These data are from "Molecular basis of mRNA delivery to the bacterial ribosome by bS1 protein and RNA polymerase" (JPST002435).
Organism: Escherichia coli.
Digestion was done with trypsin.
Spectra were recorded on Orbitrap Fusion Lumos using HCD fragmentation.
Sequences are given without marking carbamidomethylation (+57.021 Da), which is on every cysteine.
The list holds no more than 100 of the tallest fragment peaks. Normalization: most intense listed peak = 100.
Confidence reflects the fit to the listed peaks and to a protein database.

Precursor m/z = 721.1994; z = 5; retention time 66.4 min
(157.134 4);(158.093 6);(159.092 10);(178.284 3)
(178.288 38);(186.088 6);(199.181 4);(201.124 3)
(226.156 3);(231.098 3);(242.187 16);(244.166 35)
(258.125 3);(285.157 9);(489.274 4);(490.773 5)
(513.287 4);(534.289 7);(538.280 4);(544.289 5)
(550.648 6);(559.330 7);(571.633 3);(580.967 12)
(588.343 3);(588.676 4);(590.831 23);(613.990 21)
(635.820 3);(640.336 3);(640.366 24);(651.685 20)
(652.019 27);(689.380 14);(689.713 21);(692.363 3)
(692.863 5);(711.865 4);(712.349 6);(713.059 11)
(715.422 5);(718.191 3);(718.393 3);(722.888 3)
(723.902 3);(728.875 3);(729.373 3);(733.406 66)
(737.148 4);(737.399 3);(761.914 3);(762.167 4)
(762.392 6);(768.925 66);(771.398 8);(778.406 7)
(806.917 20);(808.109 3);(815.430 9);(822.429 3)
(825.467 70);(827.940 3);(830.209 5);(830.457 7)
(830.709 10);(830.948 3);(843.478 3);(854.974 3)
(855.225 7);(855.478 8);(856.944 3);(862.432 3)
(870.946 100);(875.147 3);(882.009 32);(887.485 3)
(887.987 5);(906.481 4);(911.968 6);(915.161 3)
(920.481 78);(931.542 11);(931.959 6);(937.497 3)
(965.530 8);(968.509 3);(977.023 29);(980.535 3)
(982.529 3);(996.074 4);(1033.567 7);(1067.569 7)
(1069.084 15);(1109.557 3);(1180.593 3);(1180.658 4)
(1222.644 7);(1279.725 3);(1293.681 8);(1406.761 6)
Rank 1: NAVVNEIAHAHNISAAQVLLAWVISHQGVMAIPK
Estimated confidence: high
PTMs: none
Precursor error: +7.1 ppm
Protein match: Methylglyoxal reductase YeaE (yeaE, P76234)
Organism: Escherichia coli
Measured neutral mass: 3600.961 Da
Explained peaks: {"a2": 158.093, "W immonium": 159.092, "b2": 186.088, "int IS": 201.124, "y2-H2O": 226.156, "y2": 244.166, "int AW": 258.125, "b3": 285.157, "y13+++": 489.274, "y9++": 490.773, "y10++": 534.289, "b16+++": 538.280, "y15+++": 550.648, "y5": 559.330, "b17+++": 580.967, "y16+++": 588.343, "y16+++ iso1": 588.676, "y11++": 590.831, "b18+++": 613.990, "b12++": 635.820, "y12++": 640.366, "b19+++": 651.685, "b19+++ iso1": 652.019, "b20+++": 689.380, "b20+++ iso1": 689.713, "b13++": 692.363, "b13++ iso1": 692.863, "b21+++": 713.059, "y7": 715.422, "y13++": 733.406, "b15-H2O++": 762.392, "y14++": 768.925, "b15++": 771.398, "b16++": 806.917, "b23+++": 808.109, "y15++": 825.467, "y8": 843.478, "b17-NH3++": 862.432, "b17++": 870.946, "y16++": 882.009, "b18-NH3++": 911.968, "b18++": 920.481, "y17++": 931.542, "b19-NH3++": 968.509, "b19++": 977.023, "y9": 980.535, "b20++": 1033.567, "y10": 1067.569, "b21++": 1069.084, "y11": 1180.658, "y12": 1279.725}